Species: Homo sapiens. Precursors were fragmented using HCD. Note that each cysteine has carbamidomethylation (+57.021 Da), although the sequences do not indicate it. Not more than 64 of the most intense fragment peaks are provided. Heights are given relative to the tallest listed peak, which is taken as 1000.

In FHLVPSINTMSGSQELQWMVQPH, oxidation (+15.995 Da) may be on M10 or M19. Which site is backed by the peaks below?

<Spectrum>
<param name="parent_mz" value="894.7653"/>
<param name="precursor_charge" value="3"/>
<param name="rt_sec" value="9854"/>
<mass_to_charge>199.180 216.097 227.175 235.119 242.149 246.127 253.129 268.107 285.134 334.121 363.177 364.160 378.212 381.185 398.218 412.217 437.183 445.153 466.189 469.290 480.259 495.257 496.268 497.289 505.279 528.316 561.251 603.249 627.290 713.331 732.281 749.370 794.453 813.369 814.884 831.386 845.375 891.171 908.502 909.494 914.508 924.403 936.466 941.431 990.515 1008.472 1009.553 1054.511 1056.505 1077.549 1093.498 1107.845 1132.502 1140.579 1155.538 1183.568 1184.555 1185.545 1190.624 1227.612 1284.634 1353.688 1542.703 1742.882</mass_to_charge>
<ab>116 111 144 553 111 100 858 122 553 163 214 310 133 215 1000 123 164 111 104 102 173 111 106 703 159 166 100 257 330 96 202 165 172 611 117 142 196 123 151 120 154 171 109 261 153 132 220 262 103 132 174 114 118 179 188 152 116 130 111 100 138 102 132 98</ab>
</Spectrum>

M19 fits y5 at 627.290, y6 at 813.369 and y8 at 1054.511; the alternative, M10, fails to. FHLVPSINTMSGSQELQWM(ox)VQPH, with M19 as the site.

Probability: 0.99
Matched peaks: 398.22 b3, 253.13 y2, 497.29 b4, 813.37 y6, 235.12 y2-H2O, 285.13 b2, 627.29 y5, 364.16 y3-NH3, 1054.51 y8, 941.43 y7, 1009.55 b9, 381.19 y3, 363.18 y3-H2O, 1140.58 b10, 1093.50 y19++, 480.26 y4, 794.45 b7, 924.40 y7-NH3, 749.37 y6-CH4SO, 334.12 internal-WM(ox), 505.28 b9++, 990.52 y8-CH4SO, 1183.57 y9, 908.50 b8, 1284.63 b12, 1542.70 y13, 412.22 internal-PSIN, 814.88 b15++, 216.10 internal-NT, 242.15 internal-LQ, 496.27 b9-H2O++, 1353.69 b13-H2O, 469.29 a4, 561.25 internal-QWM(ox)V, 1227.61 b11
Apparently also in the isolation window: CLYYLYASLDPNAVK, charge 2, m/z 895.45; its peaks: 437.18 b3, 528.32 y5, 713.33 b5, 1077.55 y10